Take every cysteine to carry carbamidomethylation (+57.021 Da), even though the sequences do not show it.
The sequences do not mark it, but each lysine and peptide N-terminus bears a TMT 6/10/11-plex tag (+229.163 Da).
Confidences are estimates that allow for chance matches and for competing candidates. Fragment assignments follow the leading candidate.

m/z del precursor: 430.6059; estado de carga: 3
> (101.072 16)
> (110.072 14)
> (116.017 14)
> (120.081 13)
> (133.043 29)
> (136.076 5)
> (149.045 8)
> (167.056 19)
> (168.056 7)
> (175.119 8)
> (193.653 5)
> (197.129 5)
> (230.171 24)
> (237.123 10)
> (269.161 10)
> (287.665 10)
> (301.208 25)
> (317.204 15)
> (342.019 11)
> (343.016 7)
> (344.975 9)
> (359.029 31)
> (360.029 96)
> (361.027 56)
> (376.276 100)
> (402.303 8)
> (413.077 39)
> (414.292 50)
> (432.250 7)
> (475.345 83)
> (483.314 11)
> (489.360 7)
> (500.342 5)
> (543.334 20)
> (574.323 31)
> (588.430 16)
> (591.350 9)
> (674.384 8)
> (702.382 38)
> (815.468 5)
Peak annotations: 376.276 -> y1+, 475.345 -> y2+, 588.430 -> y3+, 301.208 -> b1+, 414.292 -> b2+, 574.323 -> b3+, 702.382 -> b4+, 815.468 -> b5+, 674.384 -> a4+, 101.072 -> Imm-Q, 133.043 -> Imm-C(cam), 230.171 -> cleaved tag
First choice: AICQLVK - near certain
Formula: C52[13C]8H106N12[15N]2O14S; Calculated mass: 1288.7943 Da; Matched intensity: 48%; Bond coverage: 6 of 6; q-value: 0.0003; From protein: WD repeat-containing protein 37 (Wdr37, A0ABK0LE87); Protein's organism: Rattus norvegicus; Measured neutral mass: 1288.796 Da

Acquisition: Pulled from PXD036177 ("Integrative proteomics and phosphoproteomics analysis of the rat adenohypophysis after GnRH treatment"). The sample was prepared from Rattus norvegicus. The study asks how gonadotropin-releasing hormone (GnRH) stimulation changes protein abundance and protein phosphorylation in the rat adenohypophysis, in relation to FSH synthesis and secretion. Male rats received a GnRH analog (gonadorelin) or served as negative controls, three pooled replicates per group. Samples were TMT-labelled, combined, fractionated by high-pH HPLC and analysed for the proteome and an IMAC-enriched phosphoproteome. Recorded for this sample: material: adenohypophysis; multiplexed conditions: negative control and GnRH (gonadorelin) treated. The sample was digested using trypsin. For these measurements the instrument was Q Exactive HF and fragmentation was done by HCD.